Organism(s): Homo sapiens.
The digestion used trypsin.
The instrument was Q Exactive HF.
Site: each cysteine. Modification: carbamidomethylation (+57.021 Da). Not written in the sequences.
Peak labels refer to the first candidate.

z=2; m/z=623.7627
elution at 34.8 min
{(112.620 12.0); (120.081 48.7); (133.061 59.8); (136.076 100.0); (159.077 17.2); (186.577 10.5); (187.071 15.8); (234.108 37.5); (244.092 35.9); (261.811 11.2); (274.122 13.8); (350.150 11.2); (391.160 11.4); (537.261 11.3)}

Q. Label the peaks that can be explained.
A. 120.081: imm. F, 133.061: y1, 136.076: imm. Y, 159.077: a2, 187.071: b2, 234.108: y2, 244.092: b3, 274.122: int. CL, 350.150: int. YW, 391.160: b4

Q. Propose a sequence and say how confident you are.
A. DAGFYWCLTN, probability 0.99

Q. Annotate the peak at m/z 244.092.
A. The signal at m/z 244.092 is annotated b3: the first 3 residues (DAG), charge 1+.

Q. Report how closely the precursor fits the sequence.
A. Compared with the calculated m/z (623.7635), the error amounts to -1.3 ppm.

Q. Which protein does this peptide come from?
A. Polymeric immunoglobulin receptor (PIGR, P01833), residues 435 to 444.

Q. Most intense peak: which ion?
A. mz=136.076; ion=imm. Y; description=the immonium ion of tyrosine